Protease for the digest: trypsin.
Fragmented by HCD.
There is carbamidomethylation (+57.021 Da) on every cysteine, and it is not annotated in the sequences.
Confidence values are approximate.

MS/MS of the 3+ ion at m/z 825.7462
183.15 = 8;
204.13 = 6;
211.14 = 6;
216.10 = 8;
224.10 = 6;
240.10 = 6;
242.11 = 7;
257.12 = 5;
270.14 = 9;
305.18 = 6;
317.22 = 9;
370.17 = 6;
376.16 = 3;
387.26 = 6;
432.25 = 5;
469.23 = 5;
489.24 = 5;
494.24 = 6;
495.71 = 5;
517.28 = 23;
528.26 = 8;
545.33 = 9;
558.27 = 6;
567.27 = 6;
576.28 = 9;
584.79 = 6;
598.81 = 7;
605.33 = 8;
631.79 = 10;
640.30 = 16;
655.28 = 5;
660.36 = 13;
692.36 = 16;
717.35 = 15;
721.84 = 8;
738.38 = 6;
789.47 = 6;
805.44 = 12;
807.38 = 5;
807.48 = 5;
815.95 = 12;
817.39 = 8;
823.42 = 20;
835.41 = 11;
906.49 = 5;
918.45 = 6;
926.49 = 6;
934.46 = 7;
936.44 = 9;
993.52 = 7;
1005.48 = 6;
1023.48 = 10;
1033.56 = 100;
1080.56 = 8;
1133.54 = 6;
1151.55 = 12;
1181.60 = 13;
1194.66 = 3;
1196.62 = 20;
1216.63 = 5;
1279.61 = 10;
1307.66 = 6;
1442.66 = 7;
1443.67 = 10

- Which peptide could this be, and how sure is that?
  1. [+42.0106]-AQQIHSQTSQQYPLYDLDLGK	0.99

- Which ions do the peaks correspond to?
  204.13	y(2)
317.22	y(3)
432.25	y(4)
545.33	y(5)
660.36	y(6)
823.42	y(7)
1033.56	y(9)
517.28	y(9)^2
1196.62	y(10)
598.81	y(10)^2
1181.60	y(20)^2
242.11	b(2)
370.17	b(3)
835.41	b(7)
1023.48	b(9)
1151.55	b(10)
576.28	b(10)^2
1279.61	b(11)
640.30	b(11)^2
1442.66	b(12)
721.84	b(12)^2
1307.66	y(11)-NH3
224.10	b(2)-H2O
817.39	b(7)-H2O
918.45	b(8)-H2O
1005.48	b(9)-H2O
1133.54	b(10)-H2O
567.27	b(10)-H2O^2
631.79	b(11)-NH3^2
183.15	internal PL-CO
211.14	internal PL
216.10	internal SQ
257.12	internal QQ
489.24	internal PLYD
717.35	internal PLYDLD
1443.67	b(12) isotope

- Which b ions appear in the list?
  b2, b3, b7, b9, b10, b11 and b12.

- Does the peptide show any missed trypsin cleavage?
  None.

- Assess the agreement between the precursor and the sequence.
  Theory gives m/z 825.7432; the error is then +3.6 ppm.